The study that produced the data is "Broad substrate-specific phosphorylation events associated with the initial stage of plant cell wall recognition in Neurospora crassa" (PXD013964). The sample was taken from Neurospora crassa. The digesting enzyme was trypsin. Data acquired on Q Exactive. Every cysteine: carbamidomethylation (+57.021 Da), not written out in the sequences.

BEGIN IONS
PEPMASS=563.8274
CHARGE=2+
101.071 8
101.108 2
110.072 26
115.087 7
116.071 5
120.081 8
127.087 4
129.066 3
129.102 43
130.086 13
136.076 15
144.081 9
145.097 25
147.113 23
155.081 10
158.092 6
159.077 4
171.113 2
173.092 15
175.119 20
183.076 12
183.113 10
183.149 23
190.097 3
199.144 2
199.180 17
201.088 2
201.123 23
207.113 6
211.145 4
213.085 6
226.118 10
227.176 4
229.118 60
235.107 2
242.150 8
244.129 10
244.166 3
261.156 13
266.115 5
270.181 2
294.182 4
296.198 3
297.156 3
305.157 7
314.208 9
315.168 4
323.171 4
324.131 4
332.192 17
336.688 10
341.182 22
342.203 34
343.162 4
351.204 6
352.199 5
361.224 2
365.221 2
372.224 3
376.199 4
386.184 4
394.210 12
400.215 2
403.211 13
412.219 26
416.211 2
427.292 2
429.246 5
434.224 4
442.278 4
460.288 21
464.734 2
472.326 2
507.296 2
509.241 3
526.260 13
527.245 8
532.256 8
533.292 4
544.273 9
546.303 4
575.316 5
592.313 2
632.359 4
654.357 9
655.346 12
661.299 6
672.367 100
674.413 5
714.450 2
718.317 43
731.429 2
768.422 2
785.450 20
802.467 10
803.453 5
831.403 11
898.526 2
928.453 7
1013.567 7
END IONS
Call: IDIIPDKANK
Est. probability: 0.99
Mods: none
Chemical formula: C50H87N13O16
Mass error: +0.8 ppm
Bonds covered: 9 of 9
Species: Neurospora crassa
Measured neutral mass: 1125.640 Da
Residues whose order the peaks leave open: none
Ion assignments: 147.11 -> y1; 261.16 -> y2; 332.19 -> y3; 460.29 -> y4; 575.32 -> y5; 672.37 -> y6; 336.69 -> y6(2+); 785.45 -> y7; 1013.57 -> y9; 229.12 -> b2; 342.20 -> b3; 129.10 -> y1-18; 130.09 -> y1-17; 244.13 -> y2-17; 315.17 -> y3-17; 442.28 -> y4-18; 654.36 -> y6-18; 655.35 -> y6-17; 768.42 -> y7-17; 201.12 -> a2; 314.21 -> a3; 341.18 -> internal PDK; 412.22 -> internal PDKA; 526.26 -> internal PDKAN; 101.11 -> K immonium